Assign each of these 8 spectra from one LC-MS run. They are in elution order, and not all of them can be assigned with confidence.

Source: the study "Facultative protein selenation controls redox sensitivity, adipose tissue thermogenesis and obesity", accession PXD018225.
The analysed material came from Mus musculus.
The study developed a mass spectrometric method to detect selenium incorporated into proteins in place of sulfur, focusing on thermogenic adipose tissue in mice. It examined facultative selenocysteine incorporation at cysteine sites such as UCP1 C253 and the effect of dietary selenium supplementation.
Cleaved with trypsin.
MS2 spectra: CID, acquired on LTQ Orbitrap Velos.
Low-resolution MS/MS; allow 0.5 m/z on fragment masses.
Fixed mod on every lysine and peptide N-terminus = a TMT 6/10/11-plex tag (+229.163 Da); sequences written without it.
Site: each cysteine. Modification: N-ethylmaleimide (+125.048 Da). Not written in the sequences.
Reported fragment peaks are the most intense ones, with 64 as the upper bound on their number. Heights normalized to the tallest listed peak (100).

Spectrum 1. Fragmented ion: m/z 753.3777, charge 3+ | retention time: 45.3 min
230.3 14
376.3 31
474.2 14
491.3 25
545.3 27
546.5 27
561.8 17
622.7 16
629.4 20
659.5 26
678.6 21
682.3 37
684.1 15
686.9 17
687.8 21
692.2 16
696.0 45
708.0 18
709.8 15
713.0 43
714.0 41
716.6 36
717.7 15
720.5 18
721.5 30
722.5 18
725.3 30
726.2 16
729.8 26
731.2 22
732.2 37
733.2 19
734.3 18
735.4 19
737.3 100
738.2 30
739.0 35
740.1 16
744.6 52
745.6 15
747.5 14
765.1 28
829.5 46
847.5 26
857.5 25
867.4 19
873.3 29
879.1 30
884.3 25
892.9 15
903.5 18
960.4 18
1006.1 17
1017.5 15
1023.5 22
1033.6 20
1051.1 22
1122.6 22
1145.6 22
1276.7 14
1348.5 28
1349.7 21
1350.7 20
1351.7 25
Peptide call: NFPQQYDLCIHAQNGR
Estimated confidence: 90%
Mods: only the fixed ones
Backbone bonds with an ion: 9 of 15
Species: Mus musculus
Interpreted peaks: 474.2 y4+, 491.3 b2+, 545.3 y5+, 682.3 y6+, 708.0 y11++, 716.6 b4+, 717.7 b4+ 13C, 732.2 b9++, 747.5 precursor-H2O+++, 857.5 b11++, 892.9 b12++, 1023.5 y8+, 1033.6 b15-H2O++, 1122.6 b7+

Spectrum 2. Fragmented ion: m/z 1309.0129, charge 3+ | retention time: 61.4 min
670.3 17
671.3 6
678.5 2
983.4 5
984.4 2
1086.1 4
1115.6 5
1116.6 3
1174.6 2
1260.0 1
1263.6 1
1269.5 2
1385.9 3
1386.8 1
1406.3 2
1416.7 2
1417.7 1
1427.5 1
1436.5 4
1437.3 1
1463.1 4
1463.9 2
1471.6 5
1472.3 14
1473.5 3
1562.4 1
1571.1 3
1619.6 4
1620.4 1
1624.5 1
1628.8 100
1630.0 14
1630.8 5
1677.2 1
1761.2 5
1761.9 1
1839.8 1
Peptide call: VLVHPPQDGEDEPELVQKETATAPTDPPAPTST
Estimated confidence: 90%
Mods: only the fixed ones
Backbone bonds with an ion: 8 of 32
Species: Mus musculus
Interpreted peaks: 670.3 y7+, 671.3 y7+ 13C, 678.5 b4+, 983.4 y10+, 984.4 y10+ 13C, 1086.1 b26+++, 1115.6 b8+, 1116.6 b8+ 13C, 1174.6 b29+++, 1385.9 b21++, 1436.5 b22++, 1471.6 b23++, 1571.1 b25++, 1619.6 b26-H2O++, 1628.8 b26++, 1761.2 b29++

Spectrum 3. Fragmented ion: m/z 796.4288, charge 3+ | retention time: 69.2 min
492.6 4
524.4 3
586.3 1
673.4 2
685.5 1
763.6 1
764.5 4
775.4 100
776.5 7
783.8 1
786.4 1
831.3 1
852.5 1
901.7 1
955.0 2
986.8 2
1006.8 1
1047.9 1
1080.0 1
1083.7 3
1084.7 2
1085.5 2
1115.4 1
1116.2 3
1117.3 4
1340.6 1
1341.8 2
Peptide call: WGLVCAGLADM[Oxidation]ARPAEK
Estimated confidence: 90%
Mods: oxidation on M11
Backbone bonds with an ion: 4 of 16
Species: Mus musculus
Interpreted peaks: 524.4 y7++, 586.3 b3+, 673.4 y4+, 685.5 b4+

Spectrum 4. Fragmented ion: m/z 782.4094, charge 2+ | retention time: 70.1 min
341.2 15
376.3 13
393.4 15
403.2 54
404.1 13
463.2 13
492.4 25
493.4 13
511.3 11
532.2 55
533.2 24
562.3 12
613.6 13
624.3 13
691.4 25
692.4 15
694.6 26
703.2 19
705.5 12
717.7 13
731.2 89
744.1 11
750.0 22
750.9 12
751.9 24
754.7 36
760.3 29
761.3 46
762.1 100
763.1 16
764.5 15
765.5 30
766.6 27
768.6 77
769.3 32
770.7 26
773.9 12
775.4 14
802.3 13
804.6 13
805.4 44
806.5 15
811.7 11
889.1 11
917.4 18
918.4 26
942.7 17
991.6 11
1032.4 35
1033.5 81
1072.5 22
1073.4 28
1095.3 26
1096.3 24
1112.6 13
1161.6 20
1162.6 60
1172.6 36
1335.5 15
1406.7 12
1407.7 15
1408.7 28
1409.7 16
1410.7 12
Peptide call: YVAQILDECR
Estimated confidence: 90%
Mods: only the fixed ones
Backbone bonds with an ion: 6 of 9
Species: Mus musculus
Interpreted peaks: 393.4 b1+, 403.2 y2+, 404.1 y2+ 13C, 492.4 b2+, 532.2 y3+, 533.2 y3+ 13C, 691.4 b4+, 692.4 b4+ 13C, 760.3 y5+, 804.6 b5+, 1072.5 y8+, 1161.6 b8+

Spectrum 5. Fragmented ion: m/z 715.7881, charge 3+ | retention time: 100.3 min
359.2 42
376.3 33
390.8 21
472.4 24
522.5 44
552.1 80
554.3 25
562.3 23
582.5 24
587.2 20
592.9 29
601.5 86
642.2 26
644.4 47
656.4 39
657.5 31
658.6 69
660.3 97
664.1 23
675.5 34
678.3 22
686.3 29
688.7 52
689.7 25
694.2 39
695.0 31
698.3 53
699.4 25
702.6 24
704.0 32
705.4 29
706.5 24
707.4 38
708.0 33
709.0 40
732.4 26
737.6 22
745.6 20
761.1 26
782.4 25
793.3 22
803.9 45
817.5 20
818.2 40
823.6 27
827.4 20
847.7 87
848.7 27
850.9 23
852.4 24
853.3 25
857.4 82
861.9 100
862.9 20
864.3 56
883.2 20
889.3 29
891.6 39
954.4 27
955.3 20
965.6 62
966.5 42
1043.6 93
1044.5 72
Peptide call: ITLVPVLHPVDGLSVK
Estimated confidence: 99%
Mods: only the fixed ones
Backbone bonds with an ion: 8 of 15
Species: Mus musculus
Interpreted peaks: 376.3 y1+, 522.5 y8++, 552.1 b8++, 562.3 y3+, 656.4 b4+, 675.5 y4+, 707.4 b11++, 732.4 y5+, 745.6 y12++, 852.4 b6+, 965.6 b7+, 966.5 b7+ 13C, 1043.6 y8+, 1044.5 y8+ 13C

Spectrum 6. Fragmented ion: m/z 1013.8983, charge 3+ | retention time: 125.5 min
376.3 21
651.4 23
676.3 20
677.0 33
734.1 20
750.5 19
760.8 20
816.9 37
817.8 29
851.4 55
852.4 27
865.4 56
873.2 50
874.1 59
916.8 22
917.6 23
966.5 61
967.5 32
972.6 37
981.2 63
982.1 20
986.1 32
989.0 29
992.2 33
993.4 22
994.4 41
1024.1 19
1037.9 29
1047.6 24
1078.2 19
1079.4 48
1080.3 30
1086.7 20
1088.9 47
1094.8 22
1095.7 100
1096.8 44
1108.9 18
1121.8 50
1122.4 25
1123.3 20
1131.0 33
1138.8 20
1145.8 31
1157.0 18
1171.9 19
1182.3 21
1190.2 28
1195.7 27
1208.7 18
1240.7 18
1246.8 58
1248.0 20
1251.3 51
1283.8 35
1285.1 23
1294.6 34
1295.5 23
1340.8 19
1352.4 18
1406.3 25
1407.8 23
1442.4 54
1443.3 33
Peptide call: MIFEDEKPALLSQIDAEFQK
Estimated confidence: 99%
Mods: only the fixed ones
Backbone bonds with an ion: 14 of 19
Species: Mus musculus
Interpreted peaks: 376.3 y1+, 651.4 y3+, 676.3 b7++, 760.8 y11++ or b9++, 816.9 b10++, 851.4 y5+, 852.4 y5+ 13C, 865.4 b5+, 873.2 b11++, 916.8 b12++, 966.5 y6+, 967.5 y6+ 13C, 981.2 b13++, 994.4 b6+, 1024.1 y14++, 1037.9 b14++, 1079.4 y7+, 1080.3 y7+ 13C, 1131.0 b16++, 1145.8 y16++, 1283.8 y18++, 1294.6 y9+, 1295.5 y9+ 13C, 1407.8 y10+

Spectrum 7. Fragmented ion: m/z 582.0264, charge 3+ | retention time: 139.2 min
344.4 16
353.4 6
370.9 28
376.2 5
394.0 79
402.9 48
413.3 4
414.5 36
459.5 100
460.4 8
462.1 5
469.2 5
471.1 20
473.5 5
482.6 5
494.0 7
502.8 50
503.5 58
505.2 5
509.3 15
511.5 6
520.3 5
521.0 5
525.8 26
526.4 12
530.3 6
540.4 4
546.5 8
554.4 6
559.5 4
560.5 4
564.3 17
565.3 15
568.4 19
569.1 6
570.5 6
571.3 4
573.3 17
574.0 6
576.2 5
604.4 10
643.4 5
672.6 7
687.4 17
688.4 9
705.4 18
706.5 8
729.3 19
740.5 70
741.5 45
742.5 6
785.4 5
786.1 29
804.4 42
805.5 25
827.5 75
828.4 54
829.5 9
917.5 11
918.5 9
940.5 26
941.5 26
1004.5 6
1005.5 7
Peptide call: FGAVTVISPLELIR
Estimated confidence: 99%
Mods: only the fixed ones
Backbone bonds with an ion: 10 of 13
Species: Mus musculus
Interpreted peaks: 370.9 y6++, 414.5 y7++, 459.5 b7++, 471.1 y8++, 502.8 b8++, 505.2 b3+, 520.3 y9++, 530.3 y4+, 604.4 b4+, 643.4 y5+, 687.4 b5-H2O+, 688.4 b5-H2O+ 13C, 705.4 b5+, 706.5 b5+ 13C, 729.3 b12++, 740.5 y6+, 785.4 b13++, 804.4 b6+, 805.5 b6+ 13C, 827.5 y7+, 917.5 b7+, 940.5 y8+, 1004.5 b8+

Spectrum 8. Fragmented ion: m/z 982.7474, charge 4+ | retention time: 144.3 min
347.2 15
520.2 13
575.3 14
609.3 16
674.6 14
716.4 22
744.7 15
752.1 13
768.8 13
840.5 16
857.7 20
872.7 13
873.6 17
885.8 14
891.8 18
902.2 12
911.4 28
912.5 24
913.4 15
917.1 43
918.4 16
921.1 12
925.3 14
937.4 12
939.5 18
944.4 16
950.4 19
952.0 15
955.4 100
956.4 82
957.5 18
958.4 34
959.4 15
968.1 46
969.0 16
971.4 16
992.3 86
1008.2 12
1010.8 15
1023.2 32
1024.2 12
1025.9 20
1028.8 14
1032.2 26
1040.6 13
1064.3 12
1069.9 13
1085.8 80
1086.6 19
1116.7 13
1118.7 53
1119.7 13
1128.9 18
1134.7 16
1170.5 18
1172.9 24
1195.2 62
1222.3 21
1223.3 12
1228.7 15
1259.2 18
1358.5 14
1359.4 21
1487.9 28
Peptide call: AEAVATSVLTQMADQSTEPALSQIVMAPPSQAQPSGS
Estimated confidence: 60%
Interpreted peaks: 347.2 y4+, 917.1 b16++, 937.4 y10-H2O+, 955.4 y10+, 958.4 b8+, 959.4 b8+ 13C, 1023.2 b18-H2O++, 1032.2 b18++